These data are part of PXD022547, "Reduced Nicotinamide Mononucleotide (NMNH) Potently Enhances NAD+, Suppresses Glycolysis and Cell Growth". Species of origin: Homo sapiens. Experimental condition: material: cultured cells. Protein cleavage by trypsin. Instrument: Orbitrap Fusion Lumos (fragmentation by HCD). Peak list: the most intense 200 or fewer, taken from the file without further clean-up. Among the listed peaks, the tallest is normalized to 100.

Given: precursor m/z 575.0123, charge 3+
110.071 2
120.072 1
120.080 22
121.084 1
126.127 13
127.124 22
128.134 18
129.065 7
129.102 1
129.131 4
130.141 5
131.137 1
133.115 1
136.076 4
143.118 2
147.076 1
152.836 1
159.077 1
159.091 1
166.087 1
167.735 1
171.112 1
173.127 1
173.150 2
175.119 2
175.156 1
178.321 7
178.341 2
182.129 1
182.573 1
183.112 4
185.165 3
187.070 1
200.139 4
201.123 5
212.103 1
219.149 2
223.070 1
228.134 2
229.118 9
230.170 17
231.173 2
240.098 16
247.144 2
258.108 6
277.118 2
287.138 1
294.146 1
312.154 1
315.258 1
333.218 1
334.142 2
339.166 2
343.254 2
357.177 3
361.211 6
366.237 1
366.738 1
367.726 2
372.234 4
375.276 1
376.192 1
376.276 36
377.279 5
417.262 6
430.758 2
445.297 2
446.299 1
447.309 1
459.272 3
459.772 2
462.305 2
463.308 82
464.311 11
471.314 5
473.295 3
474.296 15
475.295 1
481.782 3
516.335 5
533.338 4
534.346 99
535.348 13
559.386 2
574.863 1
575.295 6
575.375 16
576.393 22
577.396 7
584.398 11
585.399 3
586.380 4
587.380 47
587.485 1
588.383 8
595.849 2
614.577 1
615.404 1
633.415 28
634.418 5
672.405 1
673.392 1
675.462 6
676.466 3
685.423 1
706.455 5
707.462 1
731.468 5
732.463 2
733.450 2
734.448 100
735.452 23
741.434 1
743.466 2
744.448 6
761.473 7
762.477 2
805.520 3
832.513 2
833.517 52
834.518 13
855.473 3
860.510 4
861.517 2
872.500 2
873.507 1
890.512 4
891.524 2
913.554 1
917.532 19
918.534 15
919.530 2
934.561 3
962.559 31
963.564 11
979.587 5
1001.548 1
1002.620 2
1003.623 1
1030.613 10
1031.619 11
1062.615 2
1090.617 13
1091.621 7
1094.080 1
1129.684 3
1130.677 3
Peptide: (+229.16)-MLLFVEQVASK(+229.16)
Assignment confidence: 0.99
Could also be: none close
PTMs: a TMT 6/10/11-plex tag on the N-terminus and a TMT 6/10/11-plex tag on K11
Chemical formula: C74[13C]8H137N15[15N]2O20S
Matched intensity: 74%
Cleavages seen: 10 of 10
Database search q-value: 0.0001
Protein match: La-related protein 4 (LARP4, Q71RC2)
Position in protein: 1-11
Protein's organism: Homo sapiens
Observed mass: 1722.015 Da
Stretches of unproven order: none
Interpreted peaks: 120.08 is imm. F; 121.08 is imm. F 13C; 126.13 is reporter; 127.12 is reporter; 128.13 is reporter; 129.13 is reporter; 130.14 is reporter; 131.14 is reporter; 143.12 is int. VA-CO; 159.08 is int. AS; 171.11 is int. VA; 200.14 is int. QV-CO; 201.12 is int. VE-CO; 219.15 is int. FV-CO; 228.13 is int. QV; 229.12 is int. VE; 230.17 is whole tag; 231.17 is whole tag 13C; 240.10 is int. EQ-H2O; 247.14 is int. FV; 258.11 is int. EQ; 333.22 is a1; 339.17 is int. VEQ-H2O; 357.18 is int. VEQ; 361.21 is b1; 372.23 is y5-H2O²⁺; 376.28 is y1; 377.28 is y1 13C; 445.30 is y2-H2O; 463.31 is y2; 464.31 is y2 13C; 474.30 is b2; 475.30 is b2 13C; 516.34 is y3-H2O; 534.35 is y3; 535.35 is y3 13C; 559.39 is a3; 587.38 is b3; 588.38 is b3 13C; 615.40 is y4-H2O; 633.42 is y4; 634.42 is y4 13C; 706.46 is a4; 707.46 is a4 13C; 734.45 is b4; 735.45 is b4 13C; 743.47 is y5-H2O; 744.45 is y5-NH3; 761.47 is y5; 762.48 is y5 13C; 805.52 is a5; 833.52 is b5; 834.52 is b5 13C; 872.50 is y6-H2O; 873.51 is y6-H2O 13C; 890.51 is y6; 891.52 is y6 13C; 934.56 is a6; 962.56 is b6; 963.56 is b6 13C; 1090.62 is b7; 1091.62 is b7 13C